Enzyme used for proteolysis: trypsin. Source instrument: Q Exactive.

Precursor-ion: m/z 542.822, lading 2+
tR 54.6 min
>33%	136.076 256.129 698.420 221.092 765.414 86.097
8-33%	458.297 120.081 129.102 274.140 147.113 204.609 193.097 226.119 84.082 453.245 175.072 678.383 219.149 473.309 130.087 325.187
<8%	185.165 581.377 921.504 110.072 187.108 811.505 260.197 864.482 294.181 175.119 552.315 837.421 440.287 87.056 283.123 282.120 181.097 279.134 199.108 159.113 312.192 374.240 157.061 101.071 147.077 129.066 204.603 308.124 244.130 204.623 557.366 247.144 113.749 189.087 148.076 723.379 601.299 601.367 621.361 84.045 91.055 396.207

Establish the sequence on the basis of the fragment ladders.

The precursor has m/z 542.822 and charge 2+, which gives a neutral mass of 1083.629 Da.

Beginning at water plus a proton (19.018), read the y ions from the C-terminus:
y1 147.113: +128.095 = K
y3 374.240: +227.127 = a gap that could be A + R, or L/I + N, or Q + V
y4 473.309: +99.069 = V
y5 601.367: +128.058 = Q
y6 698.420: +97.053 = P
y7 811.505: +113.085 = L/I
Intact peptide (MH+) less the final y ion: 273.13 = a gap that could be C(+57.02) + L/I

b series, read from the N-terminus, starting from a proton (1.007):
b2 175.072: +174.065 = a mass that would fit S + S
b3 274.140: +99.068 = V

Sequence with mass gaps: (174.065 Da)VLPQV(227.127 Da)K. Mass does not tell L from I, so L stands for either.

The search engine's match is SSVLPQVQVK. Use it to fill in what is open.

174.065: SS, 174.064 by calculation
227.127: QV, 227.127 by calculation
The whole peptide comes to 1083.629 Da, against 1083.629 measured.

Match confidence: 99%
Peaks accounted for: 84.045 immonium Q-NH3; 84.082 immonium K-NH3; 86.097 immonium L/I; 101.071 immonium Q; 129.102 y1-H2O; 130.087 y1-NH3; 147.077 a2; 147.113 y1; 157.061 b2-H2O; 175.072 b2; 256.129 b3-H2O; 274.140 b3; 325.187 int(PQV); 374.240 y3; 453.245 int(PQVQ); 473.309 y4; 552.315 int(PQVQV); 601.367 y5; 698.420 y6; 811.505 y7; 921.504 b9-NH3
Another precursor seems to contribute: YGVSGYPTLK, 2+, precursor 542.79. Ions: 221.092 b2; 260.197 y2; 458.297 y4; 621.361 y5; 678.383 y6; 765.414 y7; 864.482 y8